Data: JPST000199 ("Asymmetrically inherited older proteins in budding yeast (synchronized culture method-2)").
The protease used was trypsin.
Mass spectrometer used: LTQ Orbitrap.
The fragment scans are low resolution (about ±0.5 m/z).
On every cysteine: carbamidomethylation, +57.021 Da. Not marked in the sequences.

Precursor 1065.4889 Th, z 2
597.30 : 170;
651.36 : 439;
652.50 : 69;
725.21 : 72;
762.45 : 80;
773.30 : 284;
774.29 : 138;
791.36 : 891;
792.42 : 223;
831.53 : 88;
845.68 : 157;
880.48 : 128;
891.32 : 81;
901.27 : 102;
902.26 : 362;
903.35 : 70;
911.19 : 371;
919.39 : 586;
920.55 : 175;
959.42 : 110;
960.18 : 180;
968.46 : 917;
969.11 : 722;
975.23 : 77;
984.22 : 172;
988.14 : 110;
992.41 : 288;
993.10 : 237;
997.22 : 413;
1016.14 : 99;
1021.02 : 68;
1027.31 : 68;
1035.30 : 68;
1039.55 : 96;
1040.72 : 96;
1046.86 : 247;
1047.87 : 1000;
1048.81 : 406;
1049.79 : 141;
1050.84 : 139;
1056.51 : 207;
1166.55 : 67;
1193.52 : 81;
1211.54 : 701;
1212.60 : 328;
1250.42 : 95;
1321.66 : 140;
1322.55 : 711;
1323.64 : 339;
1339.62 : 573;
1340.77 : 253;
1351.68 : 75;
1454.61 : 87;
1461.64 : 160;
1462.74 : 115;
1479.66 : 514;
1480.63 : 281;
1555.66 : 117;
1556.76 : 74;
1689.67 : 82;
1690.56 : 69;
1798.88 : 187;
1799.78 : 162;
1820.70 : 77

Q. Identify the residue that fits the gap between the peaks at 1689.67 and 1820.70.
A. The interval measures 131.03 and matches methionine (M), residue mass 131.04.

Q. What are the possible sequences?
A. HGHNETDQPSFTQPLMYK
Confidence: confident

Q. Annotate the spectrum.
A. 597.30: y10-H2O^2+, 651.36: y5, 652.50: y5 iso1, 762.45: y6-NH3, 773.30: b7-H2O, 791.36: b7, 792.42: b7 iso1, 880.48: y7, 891.32: a8, 901.27: b8-H2O, 911.19: b16^2+, 919.39: b8, 920.55: b8 iso1, 959.42: y16-H2O^2+, 968.46: y16^2+, 988.14: y17-H2O^2+, 992.41: b17^2+, 997.22: y17^2+, 1056.51: prec-H2O^2+, 1211.54: y10, 1212.60: y10 iso1, 1250.42: b11, 1321.66: y11-H2O, 1339.62: y11, 1340.77: y11 iso1, 1351.68: b12, 1454.61: y12, 1461.64: b13-H2O, 1462.74: b13-H2O iso1, 1479.66: b13, 1480.63: b13 iso1, 1555.66: y13, 1556.76: y13 iso1, 1689.67: b15, 1690.56: b15 iso1, 1798.88: y15, 1799.78: y15 iso1, 1820.70: b16